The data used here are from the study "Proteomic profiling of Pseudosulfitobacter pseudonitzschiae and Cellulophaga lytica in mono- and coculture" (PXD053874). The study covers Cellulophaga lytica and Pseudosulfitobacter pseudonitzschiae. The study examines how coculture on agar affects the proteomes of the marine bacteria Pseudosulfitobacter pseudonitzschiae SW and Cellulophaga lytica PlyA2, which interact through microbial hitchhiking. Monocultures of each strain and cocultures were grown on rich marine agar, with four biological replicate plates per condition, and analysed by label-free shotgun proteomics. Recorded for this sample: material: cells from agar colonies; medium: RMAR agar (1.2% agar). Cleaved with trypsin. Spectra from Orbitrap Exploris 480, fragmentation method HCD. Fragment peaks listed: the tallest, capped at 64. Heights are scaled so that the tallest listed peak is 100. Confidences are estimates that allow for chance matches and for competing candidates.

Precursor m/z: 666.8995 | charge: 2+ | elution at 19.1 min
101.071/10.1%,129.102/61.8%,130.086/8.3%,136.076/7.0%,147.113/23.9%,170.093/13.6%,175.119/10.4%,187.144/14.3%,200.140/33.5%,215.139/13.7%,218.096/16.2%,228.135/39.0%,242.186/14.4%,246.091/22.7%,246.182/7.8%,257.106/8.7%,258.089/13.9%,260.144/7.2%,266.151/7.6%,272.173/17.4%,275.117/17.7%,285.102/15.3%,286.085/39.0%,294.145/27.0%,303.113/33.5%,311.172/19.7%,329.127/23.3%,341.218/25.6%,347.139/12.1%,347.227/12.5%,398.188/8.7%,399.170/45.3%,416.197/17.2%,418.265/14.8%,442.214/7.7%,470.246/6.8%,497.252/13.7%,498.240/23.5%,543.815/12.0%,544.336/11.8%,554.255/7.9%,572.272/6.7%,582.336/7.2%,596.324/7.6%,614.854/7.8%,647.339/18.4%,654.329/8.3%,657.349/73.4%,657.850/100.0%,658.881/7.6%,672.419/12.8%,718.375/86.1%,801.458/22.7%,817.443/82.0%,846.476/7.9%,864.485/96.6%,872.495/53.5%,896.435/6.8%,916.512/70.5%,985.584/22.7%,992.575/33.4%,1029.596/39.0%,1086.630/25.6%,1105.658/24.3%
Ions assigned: 147.11 (y1 +K), 864.49 (y7), 992.58 (y8 +K), 1105.66 (y9 +L), 228.14 (b2 +NL), 341.22 (b3 +L), 129.10 (y1-H2O), 130.09 (y1-NH3), 846.48 (y7-H2O), 200.14 (a2), 136.08 (immonium Y)
Assignment: NLLKPIESYKK, 75%
Neutral mass: 1331.784 Da